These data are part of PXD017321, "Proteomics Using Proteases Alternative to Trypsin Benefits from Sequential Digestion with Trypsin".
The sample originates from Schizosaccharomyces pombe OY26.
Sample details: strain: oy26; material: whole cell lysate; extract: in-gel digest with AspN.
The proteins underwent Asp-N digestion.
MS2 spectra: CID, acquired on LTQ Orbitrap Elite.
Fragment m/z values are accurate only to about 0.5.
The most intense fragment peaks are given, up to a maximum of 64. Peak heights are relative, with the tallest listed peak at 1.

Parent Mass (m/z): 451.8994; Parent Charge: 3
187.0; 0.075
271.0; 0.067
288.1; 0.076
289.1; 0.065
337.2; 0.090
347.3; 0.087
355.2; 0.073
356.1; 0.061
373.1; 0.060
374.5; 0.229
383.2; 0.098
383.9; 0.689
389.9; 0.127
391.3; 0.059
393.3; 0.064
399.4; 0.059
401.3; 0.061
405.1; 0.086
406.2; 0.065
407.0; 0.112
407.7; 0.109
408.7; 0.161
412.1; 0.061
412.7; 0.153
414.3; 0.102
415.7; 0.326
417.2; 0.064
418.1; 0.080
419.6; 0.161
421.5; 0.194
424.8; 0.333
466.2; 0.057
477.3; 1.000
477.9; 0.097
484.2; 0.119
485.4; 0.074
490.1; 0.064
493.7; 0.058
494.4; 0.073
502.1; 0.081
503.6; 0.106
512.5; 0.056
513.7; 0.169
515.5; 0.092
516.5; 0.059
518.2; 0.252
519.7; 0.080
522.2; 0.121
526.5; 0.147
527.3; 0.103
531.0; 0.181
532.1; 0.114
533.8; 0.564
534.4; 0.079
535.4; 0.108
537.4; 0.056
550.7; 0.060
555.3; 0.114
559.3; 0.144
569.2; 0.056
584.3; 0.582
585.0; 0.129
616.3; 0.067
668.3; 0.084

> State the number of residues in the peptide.
Peptide length = 13 residues.

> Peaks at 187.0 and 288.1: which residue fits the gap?
It works out to 101.1, which fits threonine (T) (residue mass 101.0).

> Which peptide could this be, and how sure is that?
DATLGPMLAHKAE (0.99)

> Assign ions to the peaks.
b2 = 187.0, b3 = 288.1, y3 = 347.3, b4-H2O = 383.2, b4 = 401.3, y9(2+) = 477.3, y4 = 484.2, y10(2+) = 533.8, y5 or b6 = 555.3, y11(2+) = 584.3, y6 = 668.3

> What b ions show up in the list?
b2, b3 and b4.

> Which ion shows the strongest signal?
For m/z 477.3, the assignment is y9(2+): the last 9 residues (GPMLAHKAE), charge 2+.

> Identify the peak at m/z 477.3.
The peak at m/z 477.3 is y9(2+): the last 9 residues (GPMLAHKAE), charge 2+.

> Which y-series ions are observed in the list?
y3, y4, y6, y9, y10 and y11.